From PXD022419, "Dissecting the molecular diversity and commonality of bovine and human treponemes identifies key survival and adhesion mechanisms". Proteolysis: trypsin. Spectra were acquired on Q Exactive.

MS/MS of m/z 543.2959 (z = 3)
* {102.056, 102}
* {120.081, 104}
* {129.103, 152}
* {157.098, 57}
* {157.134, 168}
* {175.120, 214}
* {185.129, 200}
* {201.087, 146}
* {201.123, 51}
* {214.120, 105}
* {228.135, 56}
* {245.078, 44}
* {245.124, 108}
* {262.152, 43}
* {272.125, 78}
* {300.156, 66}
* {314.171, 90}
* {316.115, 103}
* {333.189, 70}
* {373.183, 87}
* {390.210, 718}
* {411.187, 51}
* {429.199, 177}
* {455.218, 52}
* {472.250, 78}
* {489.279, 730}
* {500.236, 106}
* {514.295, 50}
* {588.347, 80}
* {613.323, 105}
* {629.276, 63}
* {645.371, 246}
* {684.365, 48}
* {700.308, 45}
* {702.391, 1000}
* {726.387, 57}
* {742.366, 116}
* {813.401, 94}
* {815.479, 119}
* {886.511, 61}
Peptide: LAEDLAQ[Deamidated]ALGGVVGASR [high]
Mods: deamidation on Q7
Elemental formula: C69H118N20O25
Protein match: Electron transfer flavoprotein subunit alpha (HMPREF9195_00090, A0AA87NNY1)
Protein positions: 263-279
Order not fixed by the main ion series: L1-A2, L5-A6
Fragment assignments:
Imm-E: 102.056
GV-CO internal: 129.103
GV internal: 157.098
a2: 157.134
y1: 175.120
b2: 185.129
AE internal: 201.087
GGV internal: 214.120
LGG internal: 228.135
ED internal: 245.078
y2-NH3: 245.124
y2: 262.152
AQ[Deamidated]A internal: 272.125
DLA internal: 300.156
b3: 314.171
AED internal: 316.115
y3: 333.189
y4-NH3: 373.183
y4: 390.210
b4-H2O: 411.187
b4: 429.199
y5-NH3: 472.250
y5: 489.279
y6: 588.347
b6: 613.323
y7: 645.371
y8: 702.391
b7: 742.366
b8: 813.401
y9: 815.479
y10: 886.511